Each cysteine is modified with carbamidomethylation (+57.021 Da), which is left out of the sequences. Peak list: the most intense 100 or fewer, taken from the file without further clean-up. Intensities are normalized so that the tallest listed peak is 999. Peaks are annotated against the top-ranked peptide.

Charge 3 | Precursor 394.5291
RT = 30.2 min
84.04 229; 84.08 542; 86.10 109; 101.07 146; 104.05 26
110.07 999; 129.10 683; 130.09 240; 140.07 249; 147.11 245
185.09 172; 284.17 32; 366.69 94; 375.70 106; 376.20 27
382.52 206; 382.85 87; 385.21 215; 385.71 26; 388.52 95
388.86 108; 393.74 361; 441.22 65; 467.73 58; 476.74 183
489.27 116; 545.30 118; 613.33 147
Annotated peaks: 147.11 [y1], 284.17 [y2], 613.33 [y5], 375.70 [y6 2+], 476.74 [y8 2+], 129.10 [y1-H2O], 130.09 [y1-NH3], 366.69 [y6-H2O 2+], 467.73 [y8-H2O 2+], 101.07 [a1], 388.52 [precursor-H2O 3+], 84.04 [imm E-H2O], 84.08 [imm K-NH3], 86.10 [imm L/I], 104.05 [imm M], 110.07 [imm H], 376.20 [y6 2+ iso1], 388.86 [precursor-H2O 3+ iso1]
Sequence: QTAMHSELHK 99%
Modifications: none
Error: -0.4 ppm
Cleavages seen: 5 of 9
Source protein: Glyceraldehyde-3-phosphate dehydrogenase (gapB, Q88KZ0)
Location: 409-418
Order taken from the database: Q1-T2, A3-M4, S6-L8

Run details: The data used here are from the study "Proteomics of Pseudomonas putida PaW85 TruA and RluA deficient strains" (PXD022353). Taxon: Pseudomonas putida KT2440. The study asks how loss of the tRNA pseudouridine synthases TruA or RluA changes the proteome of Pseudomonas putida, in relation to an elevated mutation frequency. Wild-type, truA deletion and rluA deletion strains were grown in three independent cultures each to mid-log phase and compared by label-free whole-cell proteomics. Cells grown in M9 glucose + casamino acids to mid-log (OD580 ~1.0); whole-cell proteome trypsin digested; label-free LC-MS/MS on Agilent 1200 nanoLC with LTQ Orbitrap XL; MaxQuant/Perseus quantification. Sample conditions: strain: PaW85 (KT2440 isogenic); material: whole cells; genotype: truA deletion; medium: M9 glucose + casamino acids; time: mid-log phase. Enzyme: trypsin. Mass spectrometer used: LTQ Orbitrap XL.